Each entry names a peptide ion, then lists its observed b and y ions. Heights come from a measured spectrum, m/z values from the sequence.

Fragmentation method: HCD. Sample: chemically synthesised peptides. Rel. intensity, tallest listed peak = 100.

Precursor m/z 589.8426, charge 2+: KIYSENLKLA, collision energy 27
(203.139,34) = y2, (242.186,19) = b2, (331.234,13) = y3, (405.250,10) = b3, (444.318,3) = y4, (488.777,10) = b8^2,
(492.282,3) = b4, (545.319,100) = b9^2, (558.361,4) = y5, (621.324,6) = b5, (687.404,3) = y6, (735.367,14) = b6,
(774.436,12) = y7, (848.451,71) = b7, (937.499,48) = y8, (976.546,35) = b8, (1050.583,18) = y9

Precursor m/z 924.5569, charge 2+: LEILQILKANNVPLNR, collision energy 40
(175.119,16) = y1, (243.134,100) = b2, (289.162,3) = y2, (356.218,48) = b3, (402.246,2) = y3, (469.302,14) = b4,
(499.299,42) = y4, (513.296,2) = y9^2, (569.838,1) = y10^2, (597.361,9) = b5, (598.367,9) = y5, (710.445,3) = b6,
(712.410,6) = y6, (803.494,1) = y14^2, (826.453,15) = y7, (897.490,40) = y8, (1022.661,1) = b9, (1025.585,34) = y9,
(1138.669,43) = y10, (1251.753,25) = y11, (1379.812,17) = y12, (1492.896,6) = y13, (1605.980,1) = y14

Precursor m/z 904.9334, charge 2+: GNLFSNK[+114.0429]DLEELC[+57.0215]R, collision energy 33
(172.072,66) = b2, (175.119,16) = y1, (285.156,55) = b3, (335.150,23) = y2, (432.224,3) = b4, (448.234,27) = y3,
(519.256,3) = b5, (577.276,35) = y4, (588.788,3) = y8^2, (645.809,4) = y9^2, (689.325,7) = y10^2, (706.319,44) = y5,
(762.859,10) = y11^2, (819.403,59) = y6, (875.437,6) = b7, (934.430,79) = y7, (1176.568,36) = y8, (1290.611,33) = y9,
(1361.633,4) = b11, (1377.643,100) = y10, (1524.711,26) = y11

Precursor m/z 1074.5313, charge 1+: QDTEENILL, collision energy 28
(244.093,35) = b2, (345.140,27) = b3, (474.183,62) = b4, (603.226,48) = b5, (717.269,100) = b6, (830.353,85) = b7,
(943.437,40) = b8

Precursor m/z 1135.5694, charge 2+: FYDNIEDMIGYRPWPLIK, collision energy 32
(147.113,34) = y1, (260.197,48) = y2, (311.139,47) = b2, (373.281,5) = y3, (426.166,43) = b3, (470.334,89) = y4,
(540.209,56) = b4, (653.293,32) = b5, (656.413,3) = y5, (687.392,5) = y11^2, (753.466,22) = y6, (782.336,5) = b6,
(809.427,3) = y13^2, (865.969,2) = y14^2, (897.362,14) = b7, (909.567,22) = y7, (922.990,12) = y15^2, (980.503,6) = y16^2,
(1028.403,9) = b8, (1062.035,2) = y17^2, (1062.517,16) = b17^2, (1072.630,16) = y8, (1129.652,100) = y9, (1141.487,3) = b9,
(1242.736,35) = y10, (1373.776,33) = y11, (1488.803,29) = y12, (1517.673,8) = b12, (1617.846,40) = y13, (1730.930,5) = y14,
(1800.805,5) = b14

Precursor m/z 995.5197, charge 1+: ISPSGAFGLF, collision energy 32
(166.086,11) = y1, (201.123,5) = b2, (279.170,17) = y2, (336.192,8) = y3, (483.260,22) = y4, (513.267,31) = b6,
(611.319,5) = y6, (660.335,23) = b7, (717.357,53) = b8, (795.404,100) = y8, (830.441,15) = b9, (882.436,8) = y9

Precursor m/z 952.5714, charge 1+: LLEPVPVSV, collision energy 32
(205.118,9) = y2, (227.175,23) = b2, (304.187,3) = y3, (356.218,15) = b3, (401.239,100) = y4, (453.271,13) = b4,
(500.308,2) = y5, (552.339,13) = b5, (597.361,16) = y6, (649.392,2) = b6, (726.403,1) = y7, (748.460,3) = b7